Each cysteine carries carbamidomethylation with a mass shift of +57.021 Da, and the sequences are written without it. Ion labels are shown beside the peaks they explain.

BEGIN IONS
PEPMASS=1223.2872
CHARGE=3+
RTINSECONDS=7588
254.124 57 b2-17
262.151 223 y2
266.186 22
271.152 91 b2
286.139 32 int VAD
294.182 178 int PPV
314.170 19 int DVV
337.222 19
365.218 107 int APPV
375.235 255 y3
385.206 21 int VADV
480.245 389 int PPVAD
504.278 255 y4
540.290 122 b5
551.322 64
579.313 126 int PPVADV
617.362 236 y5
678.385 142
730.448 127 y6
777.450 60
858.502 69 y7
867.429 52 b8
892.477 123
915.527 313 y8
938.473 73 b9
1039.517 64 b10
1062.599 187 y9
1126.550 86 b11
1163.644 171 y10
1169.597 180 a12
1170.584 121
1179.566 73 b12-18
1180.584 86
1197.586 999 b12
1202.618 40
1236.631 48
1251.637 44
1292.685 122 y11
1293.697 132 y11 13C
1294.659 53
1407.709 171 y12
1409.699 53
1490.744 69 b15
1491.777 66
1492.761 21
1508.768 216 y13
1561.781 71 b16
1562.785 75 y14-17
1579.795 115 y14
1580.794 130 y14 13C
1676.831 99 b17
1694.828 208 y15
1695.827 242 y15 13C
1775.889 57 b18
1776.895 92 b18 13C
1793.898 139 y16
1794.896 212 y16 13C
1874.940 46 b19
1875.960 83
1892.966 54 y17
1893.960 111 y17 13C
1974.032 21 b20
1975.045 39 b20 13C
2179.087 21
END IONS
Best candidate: NRPATPTEATSAPPVADVVVDATDETFGQILELSR - firm, 99%
PTMs: none
Mass error: +0.6 ppm
Cleavages seen: 26 of 34
Stretches of unproven order: N1-R2, P3-T5, P6-E8, P13-V15, S34-R35

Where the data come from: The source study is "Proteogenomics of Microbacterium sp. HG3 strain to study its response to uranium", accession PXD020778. Taxonomy: Microbacterium sp. The sample: strain: HG3. The peptides result from digestion with trypsin. Source instrument: Q Exactive HF.